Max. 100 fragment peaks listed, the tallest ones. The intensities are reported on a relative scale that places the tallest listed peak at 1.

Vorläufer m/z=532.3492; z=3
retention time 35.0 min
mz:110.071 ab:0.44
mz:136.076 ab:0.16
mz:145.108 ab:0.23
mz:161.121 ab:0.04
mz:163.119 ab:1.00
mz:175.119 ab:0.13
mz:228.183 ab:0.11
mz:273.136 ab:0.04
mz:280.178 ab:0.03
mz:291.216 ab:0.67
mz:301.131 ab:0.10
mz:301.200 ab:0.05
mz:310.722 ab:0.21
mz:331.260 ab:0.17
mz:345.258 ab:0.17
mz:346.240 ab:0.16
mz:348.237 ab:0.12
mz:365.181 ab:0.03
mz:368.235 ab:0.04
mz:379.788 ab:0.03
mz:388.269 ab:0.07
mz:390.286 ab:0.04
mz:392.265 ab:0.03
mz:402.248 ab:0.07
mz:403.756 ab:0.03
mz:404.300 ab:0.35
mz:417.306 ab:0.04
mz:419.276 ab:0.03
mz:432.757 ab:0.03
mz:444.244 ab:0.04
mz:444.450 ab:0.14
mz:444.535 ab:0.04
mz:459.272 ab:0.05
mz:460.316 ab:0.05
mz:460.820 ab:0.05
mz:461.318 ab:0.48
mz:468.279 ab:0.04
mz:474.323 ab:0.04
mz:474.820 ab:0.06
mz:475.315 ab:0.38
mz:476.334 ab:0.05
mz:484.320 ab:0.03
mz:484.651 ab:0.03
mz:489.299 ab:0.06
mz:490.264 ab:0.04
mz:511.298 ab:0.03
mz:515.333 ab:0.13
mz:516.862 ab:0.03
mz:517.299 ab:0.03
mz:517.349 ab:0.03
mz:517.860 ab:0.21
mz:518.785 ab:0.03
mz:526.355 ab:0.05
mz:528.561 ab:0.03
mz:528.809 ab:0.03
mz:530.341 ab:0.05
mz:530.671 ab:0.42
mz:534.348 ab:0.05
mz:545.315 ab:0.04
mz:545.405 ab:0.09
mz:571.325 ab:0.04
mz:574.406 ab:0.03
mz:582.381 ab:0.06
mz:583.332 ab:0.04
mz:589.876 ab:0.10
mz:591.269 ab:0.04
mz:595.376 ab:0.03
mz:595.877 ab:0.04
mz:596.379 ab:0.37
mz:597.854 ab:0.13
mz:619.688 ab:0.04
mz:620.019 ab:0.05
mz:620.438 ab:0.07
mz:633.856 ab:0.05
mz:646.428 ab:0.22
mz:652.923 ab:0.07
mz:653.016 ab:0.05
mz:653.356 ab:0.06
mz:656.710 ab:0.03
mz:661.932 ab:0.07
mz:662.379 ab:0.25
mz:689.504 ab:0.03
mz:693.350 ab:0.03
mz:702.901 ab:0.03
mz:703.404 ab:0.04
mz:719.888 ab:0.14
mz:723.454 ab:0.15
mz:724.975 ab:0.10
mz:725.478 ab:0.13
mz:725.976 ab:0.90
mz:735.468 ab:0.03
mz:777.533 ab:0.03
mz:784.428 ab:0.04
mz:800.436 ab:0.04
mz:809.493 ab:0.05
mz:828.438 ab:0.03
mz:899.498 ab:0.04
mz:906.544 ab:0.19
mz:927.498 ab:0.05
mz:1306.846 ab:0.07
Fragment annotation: 291.216 y1, 475.315 b4^2, 596.379 b6^2, 404.300 y2, 145.108 intact tag, 646.428 y4, 906.544 y6, 345.258 b2^2, 136.076 Y immonium, 515.333 y3-H2O, 589.876 y7^2, 652.923 b7^2, 526.355 p-H2O^3, 809.493 y5, 417.306 b1, 689.504 b2
Peptide: (+144.10)-K(+144.10)K(+144.10)PYLELK(+144.10)
Probability: 0.99
Other possibilities: none
Modified residues: an iTRAQ 4-plex tag on the N-terminus, an iTRAQ 4-plex tag on K1, an iTRAQ 4-plex tag on K2 and an iTRAQ 4-plex tag on K8
Theoretical neutral mass: 1594.0305 Da
Mass error: -3.0 ppm
Source protein: Ubiquitin carboxyl-terminal hydrolase 4 (USP4, Q13107)
Residues whose order the peaks leave open: L5-E6

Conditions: Taxonomy: Homo sapiens. Protease for the digest: trypsin. Note that the instrument was LTQ Orbitrap Velos.